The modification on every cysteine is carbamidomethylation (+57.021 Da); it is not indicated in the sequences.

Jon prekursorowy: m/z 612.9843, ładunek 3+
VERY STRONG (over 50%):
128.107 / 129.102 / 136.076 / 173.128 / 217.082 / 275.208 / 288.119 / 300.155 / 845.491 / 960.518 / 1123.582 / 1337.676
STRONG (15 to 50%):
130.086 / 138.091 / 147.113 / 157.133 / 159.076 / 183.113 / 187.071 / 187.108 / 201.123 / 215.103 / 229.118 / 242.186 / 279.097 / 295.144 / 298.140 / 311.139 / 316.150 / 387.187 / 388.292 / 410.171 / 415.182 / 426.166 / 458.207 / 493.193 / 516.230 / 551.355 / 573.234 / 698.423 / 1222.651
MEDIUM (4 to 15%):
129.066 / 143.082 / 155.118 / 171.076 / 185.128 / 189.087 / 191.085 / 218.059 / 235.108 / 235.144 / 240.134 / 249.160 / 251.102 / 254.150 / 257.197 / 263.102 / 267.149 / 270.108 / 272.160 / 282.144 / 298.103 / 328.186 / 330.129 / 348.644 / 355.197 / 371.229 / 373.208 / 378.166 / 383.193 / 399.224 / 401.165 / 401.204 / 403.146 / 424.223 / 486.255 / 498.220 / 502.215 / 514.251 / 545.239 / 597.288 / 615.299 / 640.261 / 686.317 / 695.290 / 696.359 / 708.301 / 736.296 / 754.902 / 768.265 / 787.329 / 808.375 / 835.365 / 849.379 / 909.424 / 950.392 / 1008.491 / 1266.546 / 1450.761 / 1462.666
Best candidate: VTDAIDVYDFFYIKK, probability 0.99
Precursor error: -1.9 ppm
Cleavages seen: 13 of 14
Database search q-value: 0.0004
From protein: High molecular weight rhoptry protein 2 (RhopH2, C0H571)
Residues: 972-986
Measured neutral mass: 1835.931 Da
Order not shown by the fragments: V1-T2
Ions assigned: TDA internal at 288.119; y8+ at 1123.582; y10+ at 1337.676; a2+ at 173.128; imm(Y) at 136.076; y1-H2O+ at 129.102; DAI internal at 300.155; y7+ at 960.518; y2+ at 275.208; y6+ at 845.491; b2+ at 201.123; y4+ at 551.355; DAID internal at 415.182; DFF internal at 410.171; y9+ at 1222.651; YDFF internal at 573.234; y5+ at 698.423; y3+ at 388.292; y1+ at 147.113; FFY internal at 458.207; YDF internal at 426.166; b3+ at 316.150; b3-H2O+ at 298.140; y1-NH3+ at 130.086; b2-H2O+ at 183.113; b4+ at 387.187; DVYD internal at 493.193; y2-H2O+ at 257.197; b6+ at 615.299; y11+ at 1450.761; IDV internal at 328.186; DVY internal at 378.166; TDA-H2O internal at 270.108; b6-H2O+ at 597.288; TDAI internal at 401.204; FYI internal at 424.223; AIDV internal at 399.224; b7-H2O+ at 696.359

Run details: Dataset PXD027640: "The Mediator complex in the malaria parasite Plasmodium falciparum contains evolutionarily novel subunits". Sample species: Plasmodium falciparum 3D7. Co-immunoprecipitation of HA-tagged PfMed31 from P. falciparum 3D7 parasites; bound proteins analysed by LC-MS/MS on a Q Exactive. Experimental condition: strain: 3D7; genotype: PfMed31 HA-tagged; treatment: bait: PfMed31-HA. Protease for the digest: trypsin. Acquisition was done on Q Exactive.